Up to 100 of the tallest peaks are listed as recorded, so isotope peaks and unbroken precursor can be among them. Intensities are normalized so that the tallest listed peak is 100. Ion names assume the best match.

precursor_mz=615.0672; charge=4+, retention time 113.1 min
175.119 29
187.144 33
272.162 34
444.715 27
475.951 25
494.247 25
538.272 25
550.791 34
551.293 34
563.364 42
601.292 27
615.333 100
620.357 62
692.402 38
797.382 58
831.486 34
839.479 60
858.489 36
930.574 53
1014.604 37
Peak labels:
175.119  y1 +R
563.364  y4 +FLK
692.402  y5 +E
839.479  y6 +F
494.247  b8++
550.791  b9++ +L
551.293  b9++ 13C
Peptide call: VLHEEHIELLM[Oxidation]EEFEFLKR (90%)
Molecular formula: C112H173N27O33S; Calculated monoisotopic mass: 2456.2410 Da; Mass error: -0.5 ppm; Backbone bonds with an ion: 6 of 18; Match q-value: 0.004; Taxon: Mus musculus; Residues whose order the peaks leave open: V1-E8, L10-E13, F16-K18

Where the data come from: Organism of origin: Mus musculus. Proteins were subjected to digestion with trypsin. Acquisition: HCD on Orbitrap Exploris 480.